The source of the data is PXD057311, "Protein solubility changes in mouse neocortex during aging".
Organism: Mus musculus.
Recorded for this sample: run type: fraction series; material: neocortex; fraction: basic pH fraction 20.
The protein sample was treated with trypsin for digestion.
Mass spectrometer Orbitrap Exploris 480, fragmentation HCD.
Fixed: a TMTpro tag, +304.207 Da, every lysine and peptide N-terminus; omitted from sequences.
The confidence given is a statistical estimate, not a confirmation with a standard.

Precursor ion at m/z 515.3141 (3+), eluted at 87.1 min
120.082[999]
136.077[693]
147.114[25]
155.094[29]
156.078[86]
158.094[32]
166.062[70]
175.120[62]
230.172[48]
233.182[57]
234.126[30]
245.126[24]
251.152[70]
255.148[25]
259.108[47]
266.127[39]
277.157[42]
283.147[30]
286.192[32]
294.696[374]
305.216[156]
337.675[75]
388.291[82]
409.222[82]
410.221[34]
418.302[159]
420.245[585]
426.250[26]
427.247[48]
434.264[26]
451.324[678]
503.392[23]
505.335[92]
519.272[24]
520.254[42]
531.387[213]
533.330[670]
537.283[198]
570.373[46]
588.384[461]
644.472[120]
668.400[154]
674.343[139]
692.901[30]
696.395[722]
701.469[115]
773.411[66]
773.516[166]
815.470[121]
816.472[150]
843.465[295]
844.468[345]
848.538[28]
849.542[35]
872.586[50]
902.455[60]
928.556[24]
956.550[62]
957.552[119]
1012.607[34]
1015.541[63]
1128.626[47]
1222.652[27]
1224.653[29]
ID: DIYFLHK
Conf.: 99%
PTMs: only the fixed ones; Molecular formula: C62[13C]14H116N12[15N]4O17; Mass error: +9.7 ppm; Backbone bonds with an ion: 6 of 6; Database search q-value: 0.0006; Species: Mus musculus; Measured neutral mass: 1542.920 Da
Identified fragments: 451.324: y(1) +K, 588.384: y(2) +H, 294.696: y(2)(2+), 701.469: y(3) +L, 848.538: y(4) +F, 420.245: b(1) +D, 533.330: b(2) +I, 696.395: b(3) +Y, 843.465: b(4) +F, 956.550: b(5) +L, 570.373: y(2)-18, 505.335: a(2), 668.400: a(3), 815.470: a(4), 928.556: a(5), 251.152: internal LH, 277.157: internal IY, 120.082: imm F, 136.077: imm Y, 305.216: intact tag
Likely also present: LILEVHQFSR, 3+, precursor 515.98. Ions: 175.120: y(1), 409.222: y(3), 531.387: b(2), 537.283: y(4), 644.472: b(3), 674.343: y(5), 773.411: y(6), 773.516: b(4), 872.586: b(5), 902.455: y(7), 1015.541: y(8), 1128.626: y(9)